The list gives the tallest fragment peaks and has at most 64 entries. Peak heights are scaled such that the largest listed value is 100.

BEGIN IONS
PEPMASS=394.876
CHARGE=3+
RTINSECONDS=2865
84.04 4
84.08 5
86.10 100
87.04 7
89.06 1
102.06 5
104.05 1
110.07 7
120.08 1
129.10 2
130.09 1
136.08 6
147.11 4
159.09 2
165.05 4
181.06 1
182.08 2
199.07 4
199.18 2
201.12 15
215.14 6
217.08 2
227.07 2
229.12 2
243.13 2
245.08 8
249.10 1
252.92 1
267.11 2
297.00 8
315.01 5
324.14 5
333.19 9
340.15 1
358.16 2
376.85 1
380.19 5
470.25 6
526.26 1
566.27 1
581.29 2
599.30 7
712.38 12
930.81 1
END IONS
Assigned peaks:
- y(1) +K, 147.11
- y(2) +W, 333.19
- y(3) +H, 470.25
- y(4) +E, 599.30
- y(5) +L, 712.38
- b(2) +IE, 243.13
- b(3) +D, 358.16
- y(1)-H2O, 129.10
- y(1)-NH3, 130.09
- y(4)-H2O, 581.29
- y(8)-H2O²⁺, 526.26
- b(3)-H2O, 340.15
- a(2), 215.14
- internal DI-CO, 201.12
- internal ED-CO, 217.08
- internal ED-H2O, 227.07
- internal DI, 229.12
- internal ED, 245.08
- internal EH-H2O, 249.10
- internal EH, 267.11
- internal HW, 324.14
- internal LEH, 380.19
- internal LEHW, 566.27
- Imm-E-H2O, 84.04
- Imm-K-NH3, 84.08
- Imm-L/I, 86.10
- Imm-E, 102.06
- Imm-H, 110.07
- Imm-W, 159.09
Peptide candidates:
#1 IEDILEHWK [confident]
Modified residues: none
Formula: C55H83N13O16
Intensity explained: 83%
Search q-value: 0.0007
Order not fixed by the main ion series: I1-E2

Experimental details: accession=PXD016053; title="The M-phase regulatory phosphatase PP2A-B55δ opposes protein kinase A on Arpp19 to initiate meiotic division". Sample organism: Xenopus laevis. Proteins were cut into peptides with trypsin. Recorded on Q Exactive Plus.